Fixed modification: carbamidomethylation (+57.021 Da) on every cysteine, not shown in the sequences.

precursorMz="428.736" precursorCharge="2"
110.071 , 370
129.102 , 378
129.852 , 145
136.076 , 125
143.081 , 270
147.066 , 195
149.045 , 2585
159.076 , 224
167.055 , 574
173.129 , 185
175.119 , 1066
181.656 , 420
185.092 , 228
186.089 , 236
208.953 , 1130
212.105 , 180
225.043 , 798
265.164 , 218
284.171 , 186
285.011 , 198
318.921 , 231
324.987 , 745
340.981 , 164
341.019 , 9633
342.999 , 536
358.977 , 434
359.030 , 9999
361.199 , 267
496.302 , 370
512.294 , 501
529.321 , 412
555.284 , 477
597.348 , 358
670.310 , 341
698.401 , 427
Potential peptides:
1. TGTTALHR: 0.90
PTMs: none
Chemical formula: C35H61N13O12
Theoretical neutral mass: 855.4563 Da
Intensity explained: 8%
Backbone bonds with an ion: 4 of 7
Protein match: Sulfotransferase (Rv3529c, I6YCC4)
Precursor neutral mass: 855.457 Da
Residues whose order the peaks leave open: T1-G2, A5-H7
Peaks accounted for: {"175.119": "y1", "496.302": "y4", "597.348": "y5", "698.401": "y6", "159.076": "b2", "110.071": "immonium H"}

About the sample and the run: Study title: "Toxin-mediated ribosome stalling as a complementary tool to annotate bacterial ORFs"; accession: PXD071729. The material is from Mycobacterium tuberculosis H37Rv. The protein sample was treated with trypsin for digestion. Acquired on Orbitrap Eclipse.